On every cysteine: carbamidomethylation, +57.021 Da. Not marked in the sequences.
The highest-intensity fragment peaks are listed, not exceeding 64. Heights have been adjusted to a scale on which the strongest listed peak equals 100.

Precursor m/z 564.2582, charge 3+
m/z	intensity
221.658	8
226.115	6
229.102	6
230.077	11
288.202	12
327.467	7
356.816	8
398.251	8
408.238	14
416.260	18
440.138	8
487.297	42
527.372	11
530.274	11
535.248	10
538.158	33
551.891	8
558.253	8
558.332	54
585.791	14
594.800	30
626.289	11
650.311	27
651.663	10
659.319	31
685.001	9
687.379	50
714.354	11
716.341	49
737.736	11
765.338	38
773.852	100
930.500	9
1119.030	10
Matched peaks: 288.202 is y2 +LR; 416.260 is y3 +Q; 487.297 is y4 +A; 558.332 is y5 +A; 687.379 is y6 +E; 408.238 is y7++ +K; 930.500 is y8 +D; 530.274 is y9++ +E; 594.800 is y10++ +E; 659.319 is y11++ +E; 716.341 is y12++ +N; 773.852 is y13++ +D; 398.251 is y3-H2O; 585.791 is y10-H2O++; 650.311 is y11-H2O++; 765.338 is y13-NH3++; 558.253 is precursor-H2O+++; 230.077 is internal DN
Best hit: GSDNEEEDKEAAQLR
Match probability: 99%
Error: +5.1 ppm
Intensity explained: 76%
Source protein: Elongation factor 1-delta (EEF1D, P29692)
Residues: 161-175

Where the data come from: This one is from Homo sapiens. Sample details: material: exosomes (extracellular vesicles) from AML blasts; clinical group: acute myeloid leukemia; method: LC-MS/MS, Q Exactive. Fragmented by HCD.